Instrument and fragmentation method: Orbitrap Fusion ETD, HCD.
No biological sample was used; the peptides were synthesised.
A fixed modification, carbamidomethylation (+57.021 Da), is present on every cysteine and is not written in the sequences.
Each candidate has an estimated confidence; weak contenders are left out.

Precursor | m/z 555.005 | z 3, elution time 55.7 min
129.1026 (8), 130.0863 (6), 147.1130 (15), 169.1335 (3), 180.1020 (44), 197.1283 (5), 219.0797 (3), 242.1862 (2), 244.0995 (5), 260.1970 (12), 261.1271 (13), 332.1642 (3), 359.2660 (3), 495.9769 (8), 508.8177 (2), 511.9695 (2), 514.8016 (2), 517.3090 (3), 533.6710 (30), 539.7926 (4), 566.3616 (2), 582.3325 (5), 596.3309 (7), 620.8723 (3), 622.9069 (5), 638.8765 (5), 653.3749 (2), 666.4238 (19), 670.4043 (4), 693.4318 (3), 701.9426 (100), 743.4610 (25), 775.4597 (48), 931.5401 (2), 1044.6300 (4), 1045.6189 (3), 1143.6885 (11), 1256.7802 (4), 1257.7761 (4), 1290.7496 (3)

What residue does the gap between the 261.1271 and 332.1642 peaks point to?
Delta = 71.0371; match: alanine (A) (residue mass 71.0371).

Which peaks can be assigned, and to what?
y1 +K	147.1130
y2 +I	260.1970
y3 +V	359.2660
y9(2+)	566.3616
y10(2+) +L	622.9069
y11(2+) +S	666.4238
y12(2+) +A	701.9426
y13(2+) +M[+15.9949]	775.4597
y13(3+)	517.3090
b2 +IM[+15.9949]	261.1271
b3 +A	332.1642
b9(2+)	514.8016
b10(2+) +Y	596.3309
y1-H2O	129.1026
y1-NH3	130.0863
y2-H2O	242.1862
y12-NH3(2+)	693.4318
y13-CH4SO(2+)	743.4610
b2-CH4SO	197.1283
b6-CH4SO	582.3325
p-CH4SO(3+)	533.6710
internal M[+15.9949]A	219.0797

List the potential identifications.
#1 IM[+15.9949]ASLNLLRYLVIK: 99%